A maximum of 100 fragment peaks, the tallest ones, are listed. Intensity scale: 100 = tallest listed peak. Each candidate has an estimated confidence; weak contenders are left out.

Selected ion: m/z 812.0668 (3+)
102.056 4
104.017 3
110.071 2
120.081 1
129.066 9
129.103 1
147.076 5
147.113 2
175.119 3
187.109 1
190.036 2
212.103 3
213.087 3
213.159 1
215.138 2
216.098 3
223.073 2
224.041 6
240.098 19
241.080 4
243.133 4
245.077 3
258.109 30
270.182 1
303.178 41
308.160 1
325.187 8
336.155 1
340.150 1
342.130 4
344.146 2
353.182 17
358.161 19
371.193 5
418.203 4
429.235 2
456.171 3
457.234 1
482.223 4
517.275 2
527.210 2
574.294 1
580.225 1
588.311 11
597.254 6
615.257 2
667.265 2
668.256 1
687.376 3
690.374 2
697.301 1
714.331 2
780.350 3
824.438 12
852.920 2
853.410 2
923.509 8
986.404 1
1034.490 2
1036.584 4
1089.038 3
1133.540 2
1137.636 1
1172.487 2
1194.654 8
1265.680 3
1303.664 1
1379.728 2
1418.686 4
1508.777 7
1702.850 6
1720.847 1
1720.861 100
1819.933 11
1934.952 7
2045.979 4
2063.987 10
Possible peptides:
  EQIEDVPDENAGTIVHVAVDQR - 99%
PTMs: none
Calculated monoisotopic mass: 2433.1772 Da
Matched intensity: 86%
Bonds covered: 19 of 21
Protein: Cadmium, zinc and cobalt-transporting ATPase (cadA, O32219)
Protein positions: 490-511
Species: Bacillus subtilis
Neutral mass: 2433.179 Da
Order not shown by the fragments: E1-Q2, P7-D8
Fragment assignments: 175.119 -> y(1) +R; 303.178 -> y(2) +Q; 418.203 -> y(3) +D; 517.275 -> y(4) +V; 588.311 -> y(5) +A; 687.376 -> y(6) +V; 824.438 -> y(7) +H; 923.509 -> y(8) +V; 1036.584 -> y(9) +I; 1137.636 -> y(10) +T; 1194.654 -> y(11) +G; 1265.680 -> y(12) +A; 1379.728 -> y(13) +N; 690.374 -> y(13)(2+); 1508.777 -> y(14) +E; 1720.861 -> y(16) +PD; 1819.933 -> y(17) +V; 1934.952 -> y(18) +D; 2063.987 -> y(19) +E; 1089.038 -> y(20)(2+) +I; 258.109 -> b(2) +EQ; 371.193 -> b(3) +I; 615.257 -> b(5) +ED; 714.331 -> b(6) +V; 1702.850 -> y(16)-H2O; 2045.979 -> y(19)-H2O; 240.098 -> b(2)-H2O; 241.080 -> b(2)-NH3; 353.182 -> b(3)-H2O; 482.223 -> b(4)-H2O; 597.254 -> b(5)-H2O; 697.301 -> b(6)-NH3; 102.056 -> a(1); 129.066 -> internal AG; 213.087 -> internal PD; 213.159 -> internal IV; 215.138 -> internal TI; 243.133 -> internal IE; 245.077 -> internal ED; 270.182 -> internal VAV; 340.150 -> internal IED-H2O; 342.130 -> internal PDE; 344.146 -> internal EDV; 358.161 -> internal IED; 456.171 -> internal PDEN; 527.210 -> internal PDENA; 110.071 -> immonium H

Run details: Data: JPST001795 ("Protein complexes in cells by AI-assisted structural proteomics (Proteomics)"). The sample was taken from Bacillus subtilis subsp. subtilis str. 168. In-cell crosslinking mass spectrometry (DSSO crosslinker) and co-fractionation mass spectrometry were combined to identify protein–protein interactions in Bacillus subtilis 168. The interactions were then modelled with AlphaFold-Multimer. A whole-cell label-free proteome of untreated cells was used to estimate protein abundance. Sample details: strain: 168. The digestion used trypsin. The mass spectrometer used for acquisition was Q Exactive.